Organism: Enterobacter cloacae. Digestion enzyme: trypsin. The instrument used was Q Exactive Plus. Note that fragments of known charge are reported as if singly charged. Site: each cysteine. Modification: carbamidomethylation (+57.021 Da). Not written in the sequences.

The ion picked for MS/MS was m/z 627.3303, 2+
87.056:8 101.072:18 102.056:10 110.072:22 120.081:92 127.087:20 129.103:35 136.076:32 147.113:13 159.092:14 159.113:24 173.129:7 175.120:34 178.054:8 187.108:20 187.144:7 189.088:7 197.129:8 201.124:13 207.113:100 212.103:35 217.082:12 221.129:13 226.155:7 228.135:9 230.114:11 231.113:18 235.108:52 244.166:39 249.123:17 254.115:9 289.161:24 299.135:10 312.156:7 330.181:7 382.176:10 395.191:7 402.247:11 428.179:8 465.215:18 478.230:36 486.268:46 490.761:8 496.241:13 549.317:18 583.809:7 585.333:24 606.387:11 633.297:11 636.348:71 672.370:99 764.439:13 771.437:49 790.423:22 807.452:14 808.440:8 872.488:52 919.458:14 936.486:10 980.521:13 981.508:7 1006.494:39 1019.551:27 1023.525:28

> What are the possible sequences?
SFFTVSVGGQPK
Chance of being right: 99%

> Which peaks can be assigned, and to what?
imm Q: 101.072
imm F: 120.081
y1-H2O: 129.103
y1: 147.113
internal VS-CO: 159.113
internal TV-CO: 173.129
internal VS: 187.108
internal TV: 201.124
a2: 207.113
internal FT-CO: 221.129
y2-H2O: 226.155
internal FT-H2O: 231.113
b2: 235.108
y2: 244.166
internal FT: 249.123
b3: 382.176
b4-H2O: 465.215
y5: 486.268
y11++: 583.809
y6: 585.333
y7: 672.370
y8: 771.437
y9: 872.488
y10: 1019.551